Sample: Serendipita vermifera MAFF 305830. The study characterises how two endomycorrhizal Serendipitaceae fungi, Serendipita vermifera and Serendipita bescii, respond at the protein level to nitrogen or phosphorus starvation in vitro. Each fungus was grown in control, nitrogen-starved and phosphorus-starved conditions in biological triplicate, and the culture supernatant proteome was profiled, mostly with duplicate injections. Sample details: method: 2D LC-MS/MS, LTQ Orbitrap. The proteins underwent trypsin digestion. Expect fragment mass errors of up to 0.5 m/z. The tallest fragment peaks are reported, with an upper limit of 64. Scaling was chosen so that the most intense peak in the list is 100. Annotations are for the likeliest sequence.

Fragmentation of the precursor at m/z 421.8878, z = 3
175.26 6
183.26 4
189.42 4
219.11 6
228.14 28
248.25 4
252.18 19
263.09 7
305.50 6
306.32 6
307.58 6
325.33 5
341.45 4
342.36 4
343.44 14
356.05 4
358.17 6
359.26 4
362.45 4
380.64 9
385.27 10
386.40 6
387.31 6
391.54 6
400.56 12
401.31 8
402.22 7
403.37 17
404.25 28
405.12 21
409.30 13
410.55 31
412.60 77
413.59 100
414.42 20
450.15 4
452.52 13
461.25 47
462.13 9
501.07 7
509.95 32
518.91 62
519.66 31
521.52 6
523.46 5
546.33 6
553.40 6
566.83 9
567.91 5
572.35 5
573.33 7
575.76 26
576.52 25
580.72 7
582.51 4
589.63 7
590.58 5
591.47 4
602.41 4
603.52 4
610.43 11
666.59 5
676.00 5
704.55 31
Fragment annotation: y1+ +R at 175.26 | y3+ +PH at 409.30 | y5+ +GS at 553.40 | y6+ +G at 610.43 | y8++ +TI at 412.60 | y9++ +P at 461.25 | y10++ +D at 518.91 | y11++ +N at 575.76 | b2+ +LN at 228.14 | b3+ +D at 343.44 | y9-H2O++ at 452.52 | y11-H2O++ at 566.83
Candidates, best first: {"LNDPTIGGSPHR": 0.99}
PTMs: none
Formula: C53H86N18O18
Calculated monoisotopic mass: 1262.6367 Da
Bonds covered: 8 of 11
Source protein: Voltage-dependent ion-selective channel (M408DRAFT_69877, A0A0C2WQD4)
Protein positions: 274-285
Neutral mass: 1262.642 Da
Residues the ladder does not order: T5-I6, G8-S9, P10-H11